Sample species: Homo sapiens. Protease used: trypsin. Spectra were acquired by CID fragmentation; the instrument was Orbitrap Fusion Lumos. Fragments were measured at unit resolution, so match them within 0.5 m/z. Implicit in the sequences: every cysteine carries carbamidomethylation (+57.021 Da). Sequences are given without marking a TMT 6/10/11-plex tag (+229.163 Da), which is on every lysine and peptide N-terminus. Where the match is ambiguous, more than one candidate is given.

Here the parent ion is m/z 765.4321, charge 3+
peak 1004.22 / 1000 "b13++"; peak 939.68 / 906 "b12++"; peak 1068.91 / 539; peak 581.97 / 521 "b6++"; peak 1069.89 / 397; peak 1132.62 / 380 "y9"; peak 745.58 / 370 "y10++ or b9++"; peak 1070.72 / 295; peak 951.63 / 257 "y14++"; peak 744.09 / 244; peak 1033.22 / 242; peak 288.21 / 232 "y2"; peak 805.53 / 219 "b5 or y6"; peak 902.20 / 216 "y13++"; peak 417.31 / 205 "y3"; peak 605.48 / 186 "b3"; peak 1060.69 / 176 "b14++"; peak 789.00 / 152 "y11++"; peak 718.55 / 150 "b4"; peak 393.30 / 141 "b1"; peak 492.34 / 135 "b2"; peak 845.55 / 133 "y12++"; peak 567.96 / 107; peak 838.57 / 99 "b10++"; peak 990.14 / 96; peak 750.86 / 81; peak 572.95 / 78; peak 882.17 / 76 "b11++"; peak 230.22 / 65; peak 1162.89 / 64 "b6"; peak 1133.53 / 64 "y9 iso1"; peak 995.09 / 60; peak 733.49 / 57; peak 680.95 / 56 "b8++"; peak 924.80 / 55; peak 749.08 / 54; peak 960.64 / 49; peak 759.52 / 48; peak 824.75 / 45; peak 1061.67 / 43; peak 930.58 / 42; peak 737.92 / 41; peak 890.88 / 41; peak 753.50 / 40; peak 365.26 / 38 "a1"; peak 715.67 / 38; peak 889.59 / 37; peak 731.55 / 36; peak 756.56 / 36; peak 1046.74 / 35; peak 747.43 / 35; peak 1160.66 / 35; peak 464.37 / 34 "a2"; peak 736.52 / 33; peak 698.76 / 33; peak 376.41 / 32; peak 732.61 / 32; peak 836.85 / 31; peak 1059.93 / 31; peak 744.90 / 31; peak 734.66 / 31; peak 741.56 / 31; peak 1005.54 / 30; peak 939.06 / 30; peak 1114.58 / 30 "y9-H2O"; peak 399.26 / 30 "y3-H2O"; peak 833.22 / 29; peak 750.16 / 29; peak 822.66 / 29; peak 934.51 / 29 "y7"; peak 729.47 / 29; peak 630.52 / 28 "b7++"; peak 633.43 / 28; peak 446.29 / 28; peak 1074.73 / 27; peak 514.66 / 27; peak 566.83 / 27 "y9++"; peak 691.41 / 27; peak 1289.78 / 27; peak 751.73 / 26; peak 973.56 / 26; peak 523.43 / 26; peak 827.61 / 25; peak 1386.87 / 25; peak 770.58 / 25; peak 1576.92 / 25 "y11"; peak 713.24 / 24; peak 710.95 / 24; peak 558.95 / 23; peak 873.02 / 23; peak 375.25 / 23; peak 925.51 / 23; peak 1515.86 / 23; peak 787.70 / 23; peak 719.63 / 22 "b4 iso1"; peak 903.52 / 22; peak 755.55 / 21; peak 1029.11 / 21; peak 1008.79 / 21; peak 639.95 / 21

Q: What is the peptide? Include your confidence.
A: YVLISKPTEWSDELR (99%)

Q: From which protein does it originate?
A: E3 ubiquitin-protein ligase UBR2 (UBR2, Q8IWV8), residues 483 to 497.

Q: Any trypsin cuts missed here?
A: Count: 0.

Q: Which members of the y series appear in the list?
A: y2, y3, y7, y9, y11, y12, y13 and y14.

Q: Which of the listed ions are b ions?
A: b1, b2, b3, b4, b6, b7, b8, b10, b11, b12, b13 and b14.